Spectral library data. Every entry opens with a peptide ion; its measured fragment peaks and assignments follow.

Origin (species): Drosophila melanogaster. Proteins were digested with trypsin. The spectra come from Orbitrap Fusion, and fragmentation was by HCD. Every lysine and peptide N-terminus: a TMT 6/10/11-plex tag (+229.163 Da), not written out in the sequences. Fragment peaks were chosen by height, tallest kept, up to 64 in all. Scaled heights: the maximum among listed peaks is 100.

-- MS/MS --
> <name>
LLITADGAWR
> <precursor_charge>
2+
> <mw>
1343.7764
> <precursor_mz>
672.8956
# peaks
{120.0809, 2}
{158.0925, 6} y1-NH3
{159.0918, 24} W immonium
{173.1497, 2}
{175.1191, 26} y1
{176.1597, 2}
{186.1531, 2}
{187.0867, 2}
{188.1597, 4}
{198.0874, 1}
{229.1085, 2}
{229.1669, 2}
{230.1702, 56} tag ion
{244.0927, 2} int. ADG
{248.1808, 2}
{258.1236, 2} int. AW
{288.1190, 2} int. TAD
{299.1502, 4}
{315.2593, 21} a1
{327.1451, 7}
{342.2697, 2}
{343.2542, 40} b1
{344.1716, 17} y2-NH3
{361.1983, 3} y2
{362.2517, 2}
{376.2757, 6}
{377.2385, 2}
{398.1672, 2}
{415.2087, 2} y3-NH3
{428.3433, 5} a2
{432.2351, 2} y3
{454.2198, 2}
{456.3384, 36} b2
{472.2303, 4} y4-NH3
{489.2568, 100} y4
{541.4275, 3} a3
{569.4226, 24} b3
{587.2571, 2} y5-NH3
{604.2842, 3} y5
{619.3652, 2}
{626.4442, 2}
{650.8823, 3}
{652.4600, 3} b4-H2O
{663.8911, 3} parent-H2O^2
{670.4705, 13} b4
{675.3209, 5} y6
{675.3600, 2}
{690.4025, 2}
{723.4966, 2} b5-H2O
{741.5075, 5} b5
{776.3690, 15} y7
{819.4459, 2}
{856.5348, 28} b6
{889.4533, 17} y8
{913.5563, 18} b7
{956.5986, 6} a8
{984.5933, 17} b8
{1002.5374, 25} y9
{1115.6215, 9}
{1169.6375, 3}
{1172.6443, 2}
{1186.6587, 16}
{1187.6586, 30}
{1189.6661, 23}
Confidence in the match: near certain

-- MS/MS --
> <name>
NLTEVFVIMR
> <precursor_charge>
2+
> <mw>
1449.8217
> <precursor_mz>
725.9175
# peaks
{120.0809, 37} F immonium
{158.0925, 10} y1-NH3
{174.0697, 6}
{175.1190, 71} y1
{176.1597, 7}
{186.1529, 6}
{188.1597, 9}
{198.0762, 32}
{217.1369, 7}
{230.1702, 93} tag ion
{247.1440, 7} int. VF
{247.1966, 5}
{248.1807, 7}
{273.2124, 7}
{289.1328, 27} y2-NH3
{306.1593, 12} y2
{311.1600, 39}
{316.2181, 15} a1
{329.2386, 5}
{335.1917, 6}
{344.2129, 61} b1
{376.2756, 30}
{393.7312, 13}
{402.2170, 10} y3-NH3
{410.2284, 12}
{419.2434, 9} y3
{429.3019, 20} a2
{457.2971, 28} b2
{467.2656, 6}
{489.3596, 15}
{518.3116, 8} y4
{543.3341, 16}
{558.3447, 18} b3
{618.4027, 8}
{656.4181, 10}
{659.3925, 7} a4
{665.3804, 15} y5
{687.3875, 81} b4
{703.9040, 9}
{716.9128, 7} parent-H2O^2
{717.4057, 22} parent-NH3^2
{758.4604, 9} a5
{764.4490, 34} y6
{769.5016, 5}
{774.4930, 6}
{786.4559, 100} b5
{893.4919, 18} y7
{905.5297, 10} a6
{933.5247, 95} b6
{942.5825, 34}
{947.6130, 5}
{994.5391, 40} y8
{1004.5970, 6} a7
{1032.5929, 52} b7
{1041.6508, 6}
{1107.6227, 30} y9
{1145.6765, 13} b8
{1204.6393, 6}
{1221.6658, 22}
{1275.6797, 7}
{1276.6779, 8}
{1292.7030, 47}
{1293.7030, 86}
{1295.7103, 64}
Confidence in the match: near certain